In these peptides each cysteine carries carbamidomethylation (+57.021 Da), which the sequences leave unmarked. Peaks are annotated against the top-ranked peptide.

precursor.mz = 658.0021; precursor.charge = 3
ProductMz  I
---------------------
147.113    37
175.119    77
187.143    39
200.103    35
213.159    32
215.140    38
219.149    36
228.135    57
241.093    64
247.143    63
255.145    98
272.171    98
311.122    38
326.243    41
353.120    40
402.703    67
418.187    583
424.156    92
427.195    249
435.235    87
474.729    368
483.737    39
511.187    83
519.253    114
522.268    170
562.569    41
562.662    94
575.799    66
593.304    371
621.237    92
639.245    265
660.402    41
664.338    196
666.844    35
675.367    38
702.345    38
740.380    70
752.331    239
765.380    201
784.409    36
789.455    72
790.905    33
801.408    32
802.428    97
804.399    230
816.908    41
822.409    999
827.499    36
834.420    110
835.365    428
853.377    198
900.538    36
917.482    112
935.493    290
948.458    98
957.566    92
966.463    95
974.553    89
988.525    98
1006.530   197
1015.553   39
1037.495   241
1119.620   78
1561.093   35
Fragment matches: 175.119 is y1, 272.171 is y2, 435.235 is y3, 522.268 is y4, 593.304 is y5, 664.338 is y6, 765.380 is y7, 822.409 is y8, 935.493 is y9, 1006.530 is y10, 1119.620 is y11, 353.120 is b3, 424.156 is b4, 511.187 is b5, 639.245 is b6, 752.331 is b7, 853.377 is b8, 427.195 is b8++, 966.463 is b9, 483.737 is b9++, 1037.495 is b10, 519.253 is b10++, 575.799 is b11++, 255.145 is y2-NH3, 804.399 is y8-H2O, 402.703 is y8-H2O++, 917.482 is y9-H2O, 988.525 is y10-H2O, 621.237 is b6-H2O, 311.122 is b6-H2O++, 835.365 is b8-H2O, 418.187 is b8-H2O++, 948.458 is b9-H2O, 474.729 is b9-H2O++, 187.143 is IT-CO internal, 215.140 is IT internal
Candidates:
* (carb)-GHDASQITLALGTAASYPR - 0.99
Elemental formula: C84H134N26O29 | Calculated monoisotopic mass: 1970.9810 Da | Explained intensity: 82% | Protein's organism: Homo sapiens | Neutral mass: 1970.984 Da

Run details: The sample was taken from Homo sapiens. Conditions of this sample: strain: NB4; material: cells; medium: RPMI-1640; method: label-free nanoLC-MS/MS, Q Exactive, Top10 HCD. Proteolytic enzyme: trypsin. Fragmentation: HCD.